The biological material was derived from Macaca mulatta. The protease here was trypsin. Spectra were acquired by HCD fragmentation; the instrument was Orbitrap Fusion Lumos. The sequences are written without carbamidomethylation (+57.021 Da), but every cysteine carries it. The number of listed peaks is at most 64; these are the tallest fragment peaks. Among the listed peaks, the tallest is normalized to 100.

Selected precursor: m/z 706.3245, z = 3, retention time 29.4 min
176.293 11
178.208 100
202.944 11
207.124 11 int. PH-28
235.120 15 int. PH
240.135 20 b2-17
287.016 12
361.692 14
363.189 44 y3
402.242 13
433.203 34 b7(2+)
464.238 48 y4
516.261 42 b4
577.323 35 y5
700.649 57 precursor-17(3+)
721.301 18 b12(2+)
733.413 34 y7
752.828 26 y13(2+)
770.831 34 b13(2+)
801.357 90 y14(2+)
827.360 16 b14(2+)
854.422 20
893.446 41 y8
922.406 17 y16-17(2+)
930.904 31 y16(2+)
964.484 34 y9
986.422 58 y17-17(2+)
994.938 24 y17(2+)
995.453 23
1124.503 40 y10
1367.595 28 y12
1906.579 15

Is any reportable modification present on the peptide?
Nope.

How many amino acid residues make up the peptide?
18 residues.

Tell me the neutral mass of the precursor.
Neutral mass = 3 × (m/z − 1.00728) = 2115.952 Da.

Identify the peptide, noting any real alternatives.
KQCVPHDQCACGVLTSEK
How sure: firm, 99%

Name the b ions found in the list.
b4, b7, b12, b13 and b14.

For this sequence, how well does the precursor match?
The theoretical m/z is 706.3239, which gives an error of +0.8 ppm.

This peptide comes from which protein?
Vitamin K-dependent protein Z (EGK_09477, G7NJN3), residues 187 to 204 (not unique: other genes encoding it, 1).

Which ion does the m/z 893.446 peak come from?
That peak, m/z 893.446, is y8: the last 8 residues (CGVLTSEK), charge 1+.